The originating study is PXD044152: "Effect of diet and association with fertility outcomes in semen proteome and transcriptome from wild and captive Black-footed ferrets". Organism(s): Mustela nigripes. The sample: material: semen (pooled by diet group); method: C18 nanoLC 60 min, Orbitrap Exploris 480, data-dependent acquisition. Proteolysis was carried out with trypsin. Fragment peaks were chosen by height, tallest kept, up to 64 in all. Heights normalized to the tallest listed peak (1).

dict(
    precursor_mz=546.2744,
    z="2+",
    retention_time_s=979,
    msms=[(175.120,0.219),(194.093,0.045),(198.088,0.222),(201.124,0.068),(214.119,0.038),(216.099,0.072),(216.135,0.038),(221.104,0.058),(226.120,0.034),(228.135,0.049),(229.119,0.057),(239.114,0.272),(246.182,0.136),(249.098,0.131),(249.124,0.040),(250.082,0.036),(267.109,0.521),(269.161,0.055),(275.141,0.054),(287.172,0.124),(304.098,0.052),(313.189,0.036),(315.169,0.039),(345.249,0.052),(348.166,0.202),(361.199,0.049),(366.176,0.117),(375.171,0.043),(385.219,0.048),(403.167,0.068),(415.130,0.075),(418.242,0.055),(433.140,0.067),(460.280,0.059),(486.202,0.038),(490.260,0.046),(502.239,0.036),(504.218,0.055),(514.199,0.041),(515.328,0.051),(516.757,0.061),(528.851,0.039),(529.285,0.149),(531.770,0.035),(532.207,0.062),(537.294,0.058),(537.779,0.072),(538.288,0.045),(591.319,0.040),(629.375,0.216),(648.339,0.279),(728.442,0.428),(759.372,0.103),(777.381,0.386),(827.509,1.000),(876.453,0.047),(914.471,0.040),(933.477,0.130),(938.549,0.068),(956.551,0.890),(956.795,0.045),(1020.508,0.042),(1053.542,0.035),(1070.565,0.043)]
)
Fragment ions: {"y2 +VK": 246.182, "y3 +V": 345.249, "y4 +D": 460.280, "y5 +M": 591.319, "y6 +G": 648.339, "y7 +E": 777.381, "y8 +V": 876.453, "y9 +G": 933.477, "y10 +S": 1020.508, "b3 +ASG": 216.099, "b4 +V": 315.169, "y7-18": 759.372, "y10-17^2": 502.239, "b3-18": 198.088, "a4": 287.172, "int GMD": 304.098, "int GMDV": 403.167, "int EGMD": 433.140}
Best match: ASGVEGMDVVK [99%]
Monoisotopic mass: 1090.5329 Da
Error: +1.3 ppm
Explained intensity: 25%
Bonds covered: 9 of 10
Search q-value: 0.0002
Protein match: hexokinase (HK1, A0A8U0NI37)
Location: 181-191
Observed mass: 1090.534 Da
Residues the ladder does not order: V10-K11